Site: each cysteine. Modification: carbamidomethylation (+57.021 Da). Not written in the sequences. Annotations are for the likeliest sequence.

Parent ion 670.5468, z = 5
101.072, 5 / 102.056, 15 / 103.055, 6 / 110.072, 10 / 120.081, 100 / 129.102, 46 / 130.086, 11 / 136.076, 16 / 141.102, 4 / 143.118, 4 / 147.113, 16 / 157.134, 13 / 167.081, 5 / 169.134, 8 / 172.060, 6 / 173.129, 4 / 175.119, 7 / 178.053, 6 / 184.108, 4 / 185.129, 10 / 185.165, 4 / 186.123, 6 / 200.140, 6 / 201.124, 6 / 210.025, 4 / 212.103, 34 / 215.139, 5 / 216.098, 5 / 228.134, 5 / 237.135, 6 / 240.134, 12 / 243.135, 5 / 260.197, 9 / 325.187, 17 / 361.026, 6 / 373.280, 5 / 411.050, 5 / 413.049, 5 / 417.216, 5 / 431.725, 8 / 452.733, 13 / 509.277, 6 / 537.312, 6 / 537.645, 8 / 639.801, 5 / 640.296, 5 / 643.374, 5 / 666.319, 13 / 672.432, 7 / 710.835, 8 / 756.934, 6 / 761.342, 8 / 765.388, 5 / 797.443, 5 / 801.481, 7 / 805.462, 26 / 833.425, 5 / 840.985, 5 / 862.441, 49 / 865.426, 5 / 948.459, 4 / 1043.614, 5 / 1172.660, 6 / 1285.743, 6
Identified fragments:
- 147.113: y1
- 260.197: y2
- 373.280: y3
- 672.432: y6
- 801.481: y7
- 1043.614: y9
- 1172.660: y10
- 1285.743: y11
- 643.374: y11++
- 756.934: y13++
- 805.462: y14++
- 537.312: y14+++
- 840.985: y15++
- 639.801: b12++
- 761.342: b15++
- 129.102: y1-H2O
- 130.086: y1-NH3
- 240.134: b2-H2O
- 102.056: a1
- 184.108: int PN-CO
- 186.123: int GK
- 200.140: int NI-CO
- 212.103: int PN
- 215.139: int LE-CO
- 216.098: int TN
- 228.134: int NI
- 243.135: int LE
- 325.187: int PNI
- 120.081: imm(F)
- 136.076: imm(Y)
- 537.645: y14+++ isotope
Peptide call: EKYGKDATNVGDEGGFAPNILENKEGLELLK
P(correct): 0.90
Alternative assignments: n/a
Mods: none
From protein: Alpha-enolase (ENO1, P06733)
Observed mass: 3347.698 Da
Residues the ladder does not order: E1-D12, E13-G15, N19-I20, N23-K24, G26-E28

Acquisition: The sample analysed here came from Homo sapiens. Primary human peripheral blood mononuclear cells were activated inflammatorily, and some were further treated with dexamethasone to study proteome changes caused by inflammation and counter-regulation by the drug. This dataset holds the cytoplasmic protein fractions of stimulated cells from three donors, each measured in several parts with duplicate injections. Sample conditions: material: peripheral blood mononuclear cells; treatment: inflammatory stimulation; extract: cytoplasmic protein fraction; method: Q Exactive, shotgun LC-MS/MS. The digestion used trypsin. Tandem mass spectra were obtained by HCD.